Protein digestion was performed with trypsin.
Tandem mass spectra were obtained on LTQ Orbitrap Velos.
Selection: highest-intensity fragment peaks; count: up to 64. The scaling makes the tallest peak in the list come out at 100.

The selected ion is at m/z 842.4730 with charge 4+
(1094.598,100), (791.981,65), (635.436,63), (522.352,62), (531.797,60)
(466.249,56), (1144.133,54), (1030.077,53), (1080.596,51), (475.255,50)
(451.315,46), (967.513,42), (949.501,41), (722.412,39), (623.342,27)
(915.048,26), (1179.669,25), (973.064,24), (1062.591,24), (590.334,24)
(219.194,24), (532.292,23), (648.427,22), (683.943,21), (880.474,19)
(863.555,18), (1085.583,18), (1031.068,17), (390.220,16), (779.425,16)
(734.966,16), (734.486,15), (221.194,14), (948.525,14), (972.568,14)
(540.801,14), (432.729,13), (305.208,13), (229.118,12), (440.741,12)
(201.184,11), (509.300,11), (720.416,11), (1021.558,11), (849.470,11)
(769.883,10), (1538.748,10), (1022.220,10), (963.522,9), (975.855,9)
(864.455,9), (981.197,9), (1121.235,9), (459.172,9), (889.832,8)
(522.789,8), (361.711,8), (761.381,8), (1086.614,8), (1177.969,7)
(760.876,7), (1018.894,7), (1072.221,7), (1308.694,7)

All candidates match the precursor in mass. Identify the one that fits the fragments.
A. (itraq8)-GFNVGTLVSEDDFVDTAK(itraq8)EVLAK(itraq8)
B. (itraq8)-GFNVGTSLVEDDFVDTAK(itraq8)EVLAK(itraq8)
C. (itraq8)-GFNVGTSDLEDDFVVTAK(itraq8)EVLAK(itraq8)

Answer: B
Match counts for b and y ions: 20 for A, 22 for B and 14 for C.

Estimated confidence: confident, 99%
Ions assigned:
ion	m/z
y1	451.315
y2	522.352
y3	635.436
y5	863.555
y6 2+	648.427
y7 2+	683.943
y9 2+	791.981
y11 2+	915.048
y12 2+	972.568
y13 2+	1030.077
y14 2+	1094.598
y15 2+	1144.133
b2	509.300
b3	623.342
b4	722.412
b5	779.425
b6	880.474
b7	967.513
b8	1080.596
b9	1179.669
b10	1308.694
b12	1538.748
y13-NH3 2+	1021.558
y14-H2O 2+	1085.583
b7-H2O	949.501
b8-H2O	1062.591
int VE	229.118
int VEDD	459.172
int DTAK(itraq8)	720.416
y12 2+ M+1	973.064